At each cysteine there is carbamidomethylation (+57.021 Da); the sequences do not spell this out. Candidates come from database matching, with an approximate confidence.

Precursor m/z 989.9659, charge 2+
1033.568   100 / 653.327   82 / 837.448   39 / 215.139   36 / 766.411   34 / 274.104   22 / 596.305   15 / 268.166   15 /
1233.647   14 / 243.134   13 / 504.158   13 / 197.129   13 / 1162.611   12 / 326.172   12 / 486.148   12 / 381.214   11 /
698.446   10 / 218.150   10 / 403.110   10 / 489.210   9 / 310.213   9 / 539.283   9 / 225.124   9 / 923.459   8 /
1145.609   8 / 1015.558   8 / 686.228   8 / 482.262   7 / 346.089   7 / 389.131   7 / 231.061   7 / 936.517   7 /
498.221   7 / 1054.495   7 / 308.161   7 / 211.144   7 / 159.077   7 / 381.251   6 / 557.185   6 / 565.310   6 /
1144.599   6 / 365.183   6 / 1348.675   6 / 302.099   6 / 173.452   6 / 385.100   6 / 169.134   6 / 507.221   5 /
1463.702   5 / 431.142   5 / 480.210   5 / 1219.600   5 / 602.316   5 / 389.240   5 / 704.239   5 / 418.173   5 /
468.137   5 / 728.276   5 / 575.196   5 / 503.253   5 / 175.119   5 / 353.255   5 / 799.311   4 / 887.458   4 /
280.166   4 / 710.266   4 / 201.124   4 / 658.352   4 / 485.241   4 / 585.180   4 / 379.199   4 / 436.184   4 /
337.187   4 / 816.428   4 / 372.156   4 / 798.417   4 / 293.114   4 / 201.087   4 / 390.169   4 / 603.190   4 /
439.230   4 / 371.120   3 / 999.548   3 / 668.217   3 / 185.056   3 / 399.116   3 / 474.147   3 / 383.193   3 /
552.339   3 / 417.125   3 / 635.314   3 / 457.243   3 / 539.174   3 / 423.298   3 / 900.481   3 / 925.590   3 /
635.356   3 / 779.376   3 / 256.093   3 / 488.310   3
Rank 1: ELTGDN(+0.98)DAEPVAIGGGTYAK (99%)
Calculated mass: 1977.9167 Da | Error: +0.3 ppm | Intensity explained: 67% | Cleavages seen: 15 of 19 | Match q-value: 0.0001 | From protein: Putative dipeptidase (pepD2, D5RFX7) | Residues: 386-405 | Organism: Fusobacterium nucleatum | Stretches of unproven order: E1-L2, T3-D5, A19-K20
Peak assignments: 159.077 [int TG]; 169.134 [int PV-CO]; 197.129 [int PV]; 201.087 [int AE]; 201.124 [y2-NH3]; 215.139 [a2]; 218.150 [y2]; 225.124 [b2-H2O]; 231.061 [int DN(+0.98)]; 243.134 [b2]; 256.093 [int TGD-H2O]; 268.166 [int PVA]; 274.104 [int TGD]; 302.099 [int N(+0.98)DA]; 326.172 [b3-H2O]; 346.089 [int DN(+0.98)D]; 381.214 [y3]; 381.251 [int PVAI]; 383.193 [b4-H2O]; 389.131 [int TGDN(+0.98)]; 403.110 [int GDN(+0.98)D]; 417.125 [int DN(+0.98)DA]; 431.142 [int N(+0.98)DAE]; 482.262 [y4]; 498.221 [b5-H2O]; 539.283 [y5]; 596.305 [y6]; 635.314 [y7-H2O]; 653.327 [y7]; 728.276 [b7-H2O]; 766.411 [y8]; 799.311 [b8-H2O]; 837.448 [y9]; 936.517 [y10]; 1015.558 [y11-H2O]; 1033.568 [y11]; 1144.599 [y12-H2O]; 1145.609 [y12-H2O 13C]; 1162.611 [y12]; 1233.647 [y13]; 1348.675 [y14]; 1463.702 [y15]

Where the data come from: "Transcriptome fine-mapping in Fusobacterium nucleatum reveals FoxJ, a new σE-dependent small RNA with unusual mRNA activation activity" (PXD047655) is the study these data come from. The sample material stems from Fusobacterium nucleatum subsp. nucleatum ATCC 23726. Experimental condition: strain: ATCC 23726; material: cells; genome: NZ_CP028109.1. Protein digestion was performed with trypsin. Instrument and fragmentation method: Orbitrap Fusion, HCD.